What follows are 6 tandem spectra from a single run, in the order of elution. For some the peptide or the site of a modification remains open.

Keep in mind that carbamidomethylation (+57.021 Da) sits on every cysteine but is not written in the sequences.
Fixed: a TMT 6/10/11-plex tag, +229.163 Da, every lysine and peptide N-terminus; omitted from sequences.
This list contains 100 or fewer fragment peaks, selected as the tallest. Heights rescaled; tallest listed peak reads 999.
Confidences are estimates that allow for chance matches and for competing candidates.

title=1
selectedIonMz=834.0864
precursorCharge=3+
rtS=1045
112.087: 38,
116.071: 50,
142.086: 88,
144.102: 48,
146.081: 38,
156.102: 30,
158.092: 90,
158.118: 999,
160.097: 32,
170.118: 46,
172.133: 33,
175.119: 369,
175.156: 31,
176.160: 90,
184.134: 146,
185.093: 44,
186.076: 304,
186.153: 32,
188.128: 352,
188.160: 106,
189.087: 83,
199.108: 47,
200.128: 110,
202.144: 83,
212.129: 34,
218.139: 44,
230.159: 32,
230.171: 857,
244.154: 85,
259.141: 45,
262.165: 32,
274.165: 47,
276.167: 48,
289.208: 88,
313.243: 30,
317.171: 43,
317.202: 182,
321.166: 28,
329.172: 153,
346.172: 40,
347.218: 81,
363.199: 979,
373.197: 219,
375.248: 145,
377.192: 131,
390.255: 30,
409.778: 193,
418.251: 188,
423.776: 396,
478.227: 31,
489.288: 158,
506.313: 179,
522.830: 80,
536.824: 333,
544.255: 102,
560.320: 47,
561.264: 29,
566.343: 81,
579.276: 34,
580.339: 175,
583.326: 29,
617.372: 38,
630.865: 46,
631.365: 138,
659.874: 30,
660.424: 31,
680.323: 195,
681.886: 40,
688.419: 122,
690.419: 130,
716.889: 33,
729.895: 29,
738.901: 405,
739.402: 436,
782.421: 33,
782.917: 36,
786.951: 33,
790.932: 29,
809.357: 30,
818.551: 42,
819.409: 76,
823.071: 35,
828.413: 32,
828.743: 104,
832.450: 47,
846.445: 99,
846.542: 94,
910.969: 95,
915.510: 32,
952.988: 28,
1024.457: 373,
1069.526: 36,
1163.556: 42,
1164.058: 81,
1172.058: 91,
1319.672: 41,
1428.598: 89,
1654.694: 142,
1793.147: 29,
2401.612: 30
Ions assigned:
- y1 +R, 175.12
- y2 +T, 276.17
- y3 +S, 363.20
- y4 +D, 478.23
- y5 +T, 579.28
- y6 +T, 680.32
- y7 +E, 809.36
- y9 +SQ, 1024.46
- y13, 1428.60
- y15 +PE, 1654.69
- b1 +S, 317.20
- b2 +T, 418.25
- b3 +A, 489.29
- b4 +K, 846.54
- b4 2+, 423.78
- b6 2+ +PE, 536.82
- b7 2+ +S, 580.34
- b8 2+ +T, 630.87
- b10 2+ +TN(deam), 738.90
- b11 2+ +S, 782.42
- b12 2+ +Q, 846.45
- b13 2+ +E, 910.97
- b16 2+ +TTD, 1069.53
- b18 2+ +ST, 1163.56
- y1-NH3, 158.09
- y2-NH3, 259.14
- y3-NH3, 346.17
- y5-H2O, 561.26
- b10-H2O 2+, 729.90
- b14-NH3 2+, 952.99
- a1, 289.21
- a2, 390.26
- a4, 818.55
- prec-NH3 3+, 828.41
- int. ST, 189.09
- imm(R-NH3), 112.09
- whole tag, 230.17
- b10 2+ 13C, 739.40
- b11 2+ 13C, 782.92
- b18 2+ 13C, 1164.06
Best match: STAKPESTTN(deam)SQETTDSTR
Confidence in the match: 0.98
Next best: none close
PTMs: deamidation on N10
Error: +1.3 ppm
Bonds covered: 16 of 18
Residues the ladder does not order: P5-E6, T9-N10

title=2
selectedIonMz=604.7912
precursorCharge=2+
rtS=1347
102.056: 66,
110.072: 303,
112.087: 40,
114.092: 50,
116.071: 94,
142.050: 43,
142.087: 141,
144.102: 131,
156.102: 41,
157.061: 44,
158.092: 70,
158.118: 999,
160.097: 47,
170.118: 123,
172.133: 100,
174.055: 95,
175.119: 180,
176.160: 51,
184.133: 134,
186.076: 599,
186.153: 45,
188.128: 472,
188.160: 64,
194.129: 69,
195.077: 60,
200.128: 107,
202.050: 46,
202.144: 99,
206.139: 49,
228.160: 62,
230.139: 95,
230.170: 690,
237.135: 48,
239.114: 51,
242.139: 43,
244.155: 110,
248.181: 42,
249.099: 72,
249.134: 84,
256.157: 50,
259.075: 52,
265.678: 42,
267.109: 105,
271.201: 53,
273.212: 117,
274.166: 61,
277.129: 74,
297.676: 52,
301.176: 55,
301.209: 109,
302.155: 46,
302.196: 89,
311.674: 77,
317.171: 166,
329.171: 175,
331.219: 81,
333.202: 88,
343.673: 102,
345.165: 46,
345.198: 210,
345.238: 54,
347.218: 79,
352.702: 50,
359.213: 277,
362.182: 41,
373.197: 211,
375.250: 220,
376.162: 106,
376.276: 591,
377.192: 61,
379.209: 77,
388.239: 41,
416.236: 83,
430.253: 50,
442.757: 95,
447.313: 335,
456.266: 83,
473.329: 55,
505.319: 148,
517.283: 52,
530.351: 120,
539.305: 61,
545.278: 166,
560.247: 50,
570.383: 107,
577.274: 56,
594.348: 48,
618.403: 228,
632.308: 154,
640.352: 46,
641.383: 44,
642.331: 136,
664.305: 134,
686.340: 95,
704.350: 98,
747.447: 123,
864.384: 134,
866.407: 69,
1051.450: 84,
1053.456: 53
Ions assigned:
- y1 +R, 175.12
- y4 +PSW(diox), 577.27
- y5 +S, 664.31
- y7 +AE, 864.38
- b1 +D, 345.20
- b2 +A, 416.24
- b3 +E, 545.28
- b4 +S, 632.31
- y1-NH3, 158.09
- y2-NH3, 376.16
- y4-NH3, 560.25
- a2, 388.24
- a3, 517.28
- imm(E), 102.06
- imm(R-NH3), 112.09
- whole tag, 230.17
Best match: DAESPSW(diox)R
Confidence in the match: 0.40
Next best: other (0.60)

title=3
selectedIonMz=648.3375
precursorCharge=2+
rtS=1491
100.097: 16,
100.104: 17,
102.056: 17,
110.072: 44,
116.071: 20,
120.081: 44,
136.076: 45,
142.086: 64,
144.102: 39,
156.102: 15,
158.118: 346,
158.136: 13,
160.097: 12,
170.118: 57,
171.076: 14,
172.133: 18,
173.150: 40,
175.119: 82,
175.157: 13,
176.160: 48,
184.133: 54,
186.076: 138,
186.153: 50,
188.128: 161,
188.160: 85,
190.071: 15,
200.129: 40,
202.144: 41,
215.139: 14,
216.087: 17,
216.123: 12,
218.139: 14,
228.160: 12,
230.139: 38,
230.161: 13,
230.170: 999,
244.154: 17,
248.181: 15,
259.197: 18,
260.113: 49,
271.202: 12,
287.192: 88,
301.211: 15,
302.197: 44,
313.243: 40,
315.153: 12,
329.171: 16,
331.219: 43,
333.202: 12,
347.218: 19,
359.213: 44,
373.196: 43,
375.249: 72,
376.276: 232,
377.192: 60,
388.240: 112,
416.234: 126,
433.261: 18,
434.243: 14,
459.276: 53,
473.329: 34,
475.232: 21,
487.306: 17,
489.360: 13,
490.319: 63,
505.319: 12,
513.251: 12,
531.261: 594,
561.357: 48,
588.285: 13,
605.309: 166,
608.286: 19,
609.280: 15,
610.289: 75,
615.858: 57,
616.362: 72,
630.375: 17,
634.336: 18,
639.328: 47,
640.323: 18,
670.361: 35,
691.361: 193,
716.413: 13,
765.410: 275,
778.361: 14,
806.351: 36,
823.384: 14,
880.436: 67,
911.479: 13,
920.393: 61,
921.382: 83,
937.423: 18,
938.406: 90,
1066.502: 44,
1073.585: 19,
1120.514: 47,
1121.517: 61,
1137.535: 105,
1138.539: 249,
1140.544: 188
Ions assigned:
- y1 +K, 376.28
- y2 +N, 490.32
- y4 +GW(diox), 765.41
- y5 +D, 880.44
- b1 +G, 287.19
- b2 +E, 416.23
- b3 +D, 531.26
- b4 +G, 588.29
- b5 +W(diox), 806.35
- b6 +N, 920.39
- y3-NH3, 691.36
- b3-H2O, 513.25
- a1, 259.20
- a2, 388.24
- a5, 778.36
- prec-H2O 2+, 639.33
- imm(E), 102.06
- whole tag, 230.17
Best match: GEDGW(diox)NK
Confidence in the match: 0.90
Next best: none close
PTMs: dioxidation on W5
Error: +3.5 ppm
Bonds covered: 6 of 6
Residues the ladder does not order: none

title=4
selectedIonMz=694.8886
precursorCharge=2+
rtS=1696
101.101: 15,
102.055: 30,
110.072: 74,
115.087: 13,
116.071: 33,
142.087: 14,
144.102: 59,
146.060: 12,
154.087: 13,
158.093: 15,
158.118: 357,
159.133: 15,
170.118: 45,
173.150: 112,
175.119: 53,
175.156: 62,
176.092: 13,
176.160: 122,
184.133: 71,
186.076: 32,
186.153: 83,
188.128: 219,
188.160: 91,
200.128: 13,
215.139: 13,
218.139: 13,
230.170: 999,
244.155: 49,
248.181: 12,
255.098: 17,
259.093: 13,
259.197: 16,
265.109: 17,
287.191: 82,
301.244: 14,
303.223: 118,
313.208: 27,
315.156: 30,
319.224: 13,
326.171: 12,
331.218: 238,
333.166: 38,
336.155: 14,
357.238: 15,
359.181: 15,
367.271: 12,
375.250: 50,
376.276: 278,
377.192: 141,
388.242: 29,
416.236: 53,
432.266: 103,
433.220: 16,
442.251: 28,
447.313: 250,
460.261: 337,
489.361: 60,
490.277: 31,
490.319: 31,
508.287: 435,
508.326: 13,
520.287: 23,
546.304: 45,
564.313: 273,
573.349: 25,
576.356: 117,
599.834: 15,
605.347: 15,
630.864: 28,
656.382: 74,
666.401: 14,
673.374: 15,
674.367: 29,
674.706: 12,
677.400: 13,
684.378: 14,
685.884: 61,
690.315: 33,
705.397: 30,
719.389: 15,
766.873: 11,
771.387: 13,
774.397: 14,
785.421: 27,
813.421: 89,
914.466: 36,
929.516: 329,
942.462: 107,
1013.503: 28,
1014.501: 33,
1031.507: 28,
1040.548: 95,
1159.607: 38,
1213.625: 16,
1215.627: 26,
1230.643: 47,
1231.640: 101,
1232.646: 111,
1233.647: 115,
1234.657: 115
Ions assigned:
- y1 +K, 376.28
- y2 +A, 447.31
- y3 +E, 576.36
- y4 +E, 705.40
- y6 +E(-h2o)L, 929.52
- b1 +T, 331.22
- b2 +E, 460.26
- b4 +E(-h2o)L, 684.38
- b5 +E, 813.42
- b6 +E, 942.46
- b7 +A, 1013.50
- y7-H2O, 1040.55
- b2-H2O, 442.25
- a1, 303.22
- a2, 432.27
- a4, 656.38
- a5, 785.42
- a6, 914.47
- prec-H2O 2+, 685.88
- imm(E), 102.06
- whole tag, 230.17
- b7 13C, 1014.50
Best match: TEE(-h2o)LEEAK
Confidence in the match: 0.85
Next best: other (0.15)
PTMs: dehydration on E3
Error: +1.9 ppm
Bonds covered: 6 of 7
Residues the ladder does not order: E3-L4

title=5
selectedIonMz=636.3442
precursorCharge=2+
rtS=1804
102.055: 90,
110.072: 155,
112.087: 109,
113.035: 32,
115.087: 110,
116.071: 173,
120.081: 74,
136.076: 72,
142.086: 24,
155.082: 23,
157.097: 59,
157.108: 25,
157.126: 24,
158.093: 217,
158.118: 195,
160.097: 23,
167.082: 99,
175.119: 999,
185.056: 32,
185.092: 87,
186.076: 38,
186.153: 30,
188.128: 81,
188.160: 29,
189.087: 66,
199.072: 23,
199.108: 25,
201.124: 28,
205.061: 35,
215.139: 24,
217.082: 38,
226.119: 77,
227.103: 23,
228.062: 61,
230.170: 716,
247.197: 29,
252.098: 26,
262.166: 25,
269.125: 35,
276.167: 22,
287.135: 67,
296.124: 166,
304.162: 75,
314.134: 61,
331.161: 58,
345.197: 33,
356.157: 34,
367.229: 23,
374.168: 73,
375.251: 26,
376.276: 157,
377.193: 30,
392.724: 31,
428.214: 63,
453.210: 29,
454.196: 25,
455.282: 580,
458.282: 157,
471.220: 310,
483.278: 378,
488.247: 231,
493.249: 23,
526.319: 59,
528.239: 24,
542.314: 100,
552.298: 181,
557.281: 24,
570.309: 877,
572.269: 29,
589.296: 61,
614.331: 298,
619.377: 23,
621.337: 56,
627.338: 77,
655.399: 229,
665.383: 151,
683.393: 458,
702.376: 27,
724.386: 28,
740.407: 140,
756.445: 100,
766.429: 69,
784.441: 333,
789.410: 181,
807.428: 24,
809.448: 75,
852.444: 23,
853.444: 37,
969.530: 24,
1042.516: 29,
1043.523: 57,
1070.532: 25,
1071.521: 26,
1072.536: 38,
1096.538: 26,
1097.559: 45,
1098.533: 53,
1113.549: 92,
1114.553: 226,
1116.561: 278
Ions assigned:
- y1 +R, 175.12
- y2 +E, 304.16
- y4 +PS, 488.25
- y5 +T, 589.30
- y6 +I, 702.38
- y7 +S, 789.41
- b3 +D(-h2o)GV, 483.28
- b4 +S, 570.31
- b5 +I, 683.39
- b6 +T, 784.44
- b9 +PSE, 1097.56
- y1-H2O, 157.11
- y1-NH3, 158.09
- y2-NH3, 287.14
- y3-NH3, 374.17
- y4-NH3, 471.22
- y5-NH3, 572.27
- b4-H2O, 552.30
- b5-H2O, 665.38
- b6-H2O, 766.43
- a3, 455.28
- a4, 542.31
- a5, 655.40
- a6, 756.45
- prec-H2O 2+, 627.34
- int. GV, 157.10
- int. PS-H2O, 167.08
- int. PS, 185.09
- int. SE-CO, 189.09
- int. SE-H2O, 199.07
- int. TP, 199.11
- int. SI, 201.12
- int. IT, 215.14
- int. SE, 217.08
- int. PSE-H2O, 296.12
- int. PSE, 314.13
- imm(E), 102.06
- imm(R-NH3), 112.09
- whole tag, 230.17
Best match: D(-h2o)GVSITPSER
Confidence in the match: 0.40
Next best: other (0.60)

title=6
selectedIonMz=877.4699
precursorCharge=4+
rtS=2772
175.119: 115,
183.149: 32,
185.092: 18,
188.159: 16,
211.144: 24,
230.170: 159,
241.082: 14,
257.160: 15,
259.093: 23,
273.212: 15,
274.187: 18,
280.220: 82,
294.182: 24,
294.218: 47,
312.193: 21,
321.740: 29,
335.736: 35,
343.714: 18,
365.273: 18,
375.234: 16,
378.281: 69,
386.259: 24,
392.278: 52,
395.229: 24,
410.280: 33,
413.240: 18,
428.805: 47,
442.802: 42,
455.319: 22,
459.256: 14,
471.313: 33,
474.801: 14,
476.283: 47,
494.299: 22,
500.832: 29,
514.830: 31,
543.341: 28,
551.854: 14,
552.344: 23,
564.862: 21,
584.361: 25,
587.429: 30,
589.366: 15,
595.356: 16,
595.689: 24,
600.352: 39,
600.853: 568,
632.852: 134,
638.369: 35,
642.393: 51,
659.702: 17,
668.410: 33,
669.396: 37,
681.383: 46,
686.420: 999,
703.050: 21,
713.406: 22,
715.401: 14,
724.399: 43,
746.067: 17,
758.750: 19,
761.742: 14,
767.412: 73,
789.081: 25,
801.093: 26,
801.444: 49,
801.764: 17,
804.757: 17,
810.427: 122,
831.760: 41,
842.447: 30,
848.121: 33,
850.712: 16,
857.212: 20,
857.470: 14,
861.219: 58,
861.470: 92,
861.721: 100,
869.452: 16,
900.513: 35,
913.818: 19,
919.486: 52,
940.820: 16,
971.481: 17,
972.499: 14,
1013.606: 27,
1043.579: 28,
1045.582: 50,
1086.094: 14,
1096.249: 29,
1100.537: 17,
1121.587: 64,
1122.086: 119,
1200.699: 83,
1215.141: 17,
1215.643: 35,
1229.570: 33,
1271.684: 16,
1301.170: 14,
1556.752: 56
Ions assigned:
- y1 +R, 175.12
- y2 +V, 274.19
- y3 +T, 375.23
- y4 +T, 476.28
- y5 +L, 589.37
- y6 +P, 686.42
- y6 2+, 343.71
- y7 +D, 801.44
- y8 +V, 900.51
- y9 +L, 1013.61
- y11 +EE, 1271.68
- y17 2+, 1121.59
- b1 +K, 587.43
- b1 2+, 294.22
- b4 2+ +M(ox)LT, 474.80
- b8 2+, 632.85
- b9 2+ +P, 681.38
- b12 3+ +KEE, 659.70
- b16 3+, 831.76
- b17 3+ +L, 869.45
- b19 3+ +VD, 940.82
- y2-NH3, 257.16
- y4-NH3, 459.26
- y6-H2O, 668.41
- y6-NH3, 669.40
- b8-CH4SO, 1200.70
- prec-CH4SO 4+, 861.22
- int. PLT-H2O, 294.18
- int. PLT, 312.19
- int. PLTT, 413.24
- int. PKE, 584.36
- int. PKEE, 713.41
- int. PKEEE, 842.45
- whole tag, 230.17
- prec-CH4SO 4+ 13C, 861.47
- prec-CH4SO 4+ 13C2, 861.72
- y17 2+ 13C, 1122.09
Best match: KM(ox)LTGSGDPKEEEEEELVDPLTTVR picked at isotope +1
Confidence in the match: 0.99
Next best: none close
PTMs: oxidation on M2
Bonds covered: 15 of 24
Residues the ladder does not order: M2-T4, G5-D8, K10-E12

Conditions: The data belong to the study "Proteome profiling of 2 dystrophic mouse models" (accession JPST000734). The sample under study is from Mus musculus. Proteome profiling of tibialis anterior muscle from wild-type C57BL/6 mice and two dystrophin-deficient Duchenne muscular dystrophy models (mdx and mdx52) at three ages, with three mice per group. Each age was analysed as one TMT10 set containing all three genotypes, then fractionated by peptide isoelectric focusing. Conditions of this sample: strain: C57BL/6 background; material: tibialis anterior muscle; health: mixed: healthy and Duchenne muscular dystrophy models; time: 80 weeks of age; multiplexed genotypes: wild type, mdx, mdx52 (3 mice each); fraction: IEF fraction 35. Cleavage enzyme: trypsin. MS/MS on Q Exactive, fragmentation by HCD.